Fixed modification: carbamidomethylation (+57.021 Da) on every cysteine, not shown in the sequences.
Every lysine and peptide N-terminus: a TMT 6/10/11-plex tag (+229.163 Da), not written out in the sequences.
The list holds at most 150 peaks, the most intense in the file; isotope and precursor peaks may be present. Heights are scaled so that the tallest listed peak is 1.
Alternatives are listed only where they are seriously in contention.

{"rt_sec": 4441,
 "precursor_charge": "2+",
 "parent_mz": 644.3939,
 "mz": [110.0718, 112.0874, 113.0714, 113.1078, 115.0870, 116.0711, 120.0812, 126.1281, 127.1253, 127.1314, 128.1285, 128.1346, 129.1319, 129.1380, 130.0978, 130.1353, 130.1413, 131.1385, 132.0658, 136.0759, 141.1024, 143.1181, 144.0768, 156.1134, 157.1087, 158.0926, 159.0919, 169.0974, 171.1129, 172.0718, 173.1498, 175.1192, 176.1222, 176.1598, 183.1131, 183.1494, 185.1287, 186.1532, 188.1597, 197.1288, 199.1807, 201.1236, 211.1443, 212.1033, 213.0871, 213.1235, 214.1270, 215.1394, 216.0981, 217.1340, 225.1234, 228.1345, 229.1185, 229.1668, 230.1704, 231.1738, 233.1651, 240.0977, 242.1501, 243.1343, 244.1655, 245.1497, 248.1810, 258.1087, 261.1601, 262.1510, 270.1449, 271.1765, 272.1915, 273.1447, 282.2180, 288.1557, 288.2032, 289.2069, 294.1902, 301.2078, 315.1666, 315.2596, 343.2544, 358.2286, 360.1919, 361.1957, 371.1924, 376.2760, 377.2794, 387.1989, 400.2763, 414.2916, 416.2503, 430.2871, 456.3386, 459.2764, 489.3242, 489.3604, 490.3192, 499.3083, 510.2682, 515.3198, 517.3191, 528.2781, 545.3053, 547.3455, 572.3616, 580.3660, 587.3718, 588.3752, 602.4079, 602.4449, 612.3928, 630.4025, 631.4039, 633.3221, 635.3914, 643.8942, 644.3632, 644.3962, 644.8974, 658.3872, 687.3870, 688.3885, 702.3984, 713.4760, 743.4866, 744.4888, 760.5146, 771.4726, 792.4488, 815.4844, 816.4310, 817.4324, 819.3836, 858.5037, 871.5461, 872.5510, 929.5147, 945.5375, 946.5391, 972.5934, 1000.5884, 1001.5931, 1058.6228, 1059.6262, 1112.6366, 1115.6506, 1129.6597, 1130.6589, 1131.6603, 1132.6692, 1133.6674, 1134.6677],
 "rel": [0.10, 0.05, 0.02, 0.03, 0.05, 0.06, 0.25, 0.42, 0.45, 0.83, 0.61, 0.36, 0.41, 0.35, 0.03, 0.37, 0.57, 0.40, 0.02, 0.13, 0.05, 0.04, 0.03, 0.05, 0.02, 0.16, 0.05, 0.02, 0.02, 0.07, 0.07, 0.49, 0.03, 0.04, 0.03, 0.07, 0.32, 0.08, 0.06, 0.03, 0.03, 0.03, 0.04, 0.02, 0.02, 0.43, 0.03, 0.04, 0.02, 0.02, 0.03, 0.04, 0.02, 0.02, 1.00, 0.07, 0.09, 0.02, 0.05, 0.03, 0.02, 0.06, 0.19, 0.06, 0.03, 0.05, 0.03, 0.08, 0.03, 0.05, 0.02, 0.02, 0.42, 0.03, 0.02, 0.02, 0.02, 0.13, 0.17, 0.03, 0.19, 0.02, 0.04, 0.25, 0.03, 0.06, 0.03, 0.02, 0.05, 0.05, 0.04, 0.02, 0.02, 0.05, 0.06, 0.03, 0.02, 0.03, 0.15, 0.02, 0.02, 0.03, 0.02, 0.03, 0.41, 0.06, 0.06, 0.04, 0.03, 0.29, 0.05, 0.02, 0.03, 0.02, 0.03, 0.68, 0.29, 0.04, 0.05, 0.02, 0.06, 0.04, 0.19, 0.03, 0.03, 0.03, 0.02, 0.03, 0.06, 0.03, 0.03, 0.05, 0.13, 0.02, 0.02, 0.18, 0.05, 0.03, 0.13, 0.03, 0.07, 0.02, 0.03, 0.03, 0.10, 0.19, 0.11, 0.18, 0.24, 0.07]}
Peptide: LSSLLQEIR
Reliability: 0.99
Other possibilities: none found
Formula: C54[13C]4H103N14[15N]O17; Calculated monoisotopic mass: 1286.7761 Da; Precursor mass error: -2.2 ppm
Annotation: 112.0874 imm. R-NH3 | 126.1281 reporter | 127.1253 reporter | 127.1314 reporter | 128.1285 reporter | 128.1346 reporter | 129.1319 reporter | 129.1380 reporter | 130.1353 reporter | 130.1413 reporter | 131.1385 reporter | 157.1087 y1-H2O+ | 158.0926 y1-NH3+ | 175.1192 y1+ | 176.1222 y1+ M+1 | 230.1704 whole tag | 231.1738 whole tag M+1 | 270.1449 int SSL-H2O | 271.1765 y2-NH3+ | 288.1557 int SSL | 288.2032 y2+ | 289.2069 y2+ M+1 | 315.2596 a1+ | 343.2544 b1+ | 371.1924 int LQE | 430.2871 b2+ | 489.3242 a3+ | 499.3083 b3-H2O+ | 517.3191 b3+ | 528.2781 y4-NH3+ | 545.3053 y4+ | 602.4079 a4+ | 612.3928 b4-H2O+ | 630.4025 b4+ | 631.4039 b4+ M+1 | 635.3914 prec-H2O++ | 644.3962 prec++ | 644.8974 prec++ M+1 | 658.3872 y5+ | 743.4866 b5+ | 744.4888 b5+ M+1 | 771.4726 y6+ | 858.5037 y7+ | 871.5461 b6+ | 872.5510 b6+ M+1 | 945.5375 y8+ | 946.5391 y8+ M+1 | 972.5934 a7+ | 1000.5884 b7+ | 1001.5931 b7+ M+1

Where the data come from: The sample comes from Synechococcus elongatus PCC 7942 = FACHB-805. The sample: strain: PCC 7942. Protein cleavage by trypsin. Instrument for these spectra: Q Exactive HF.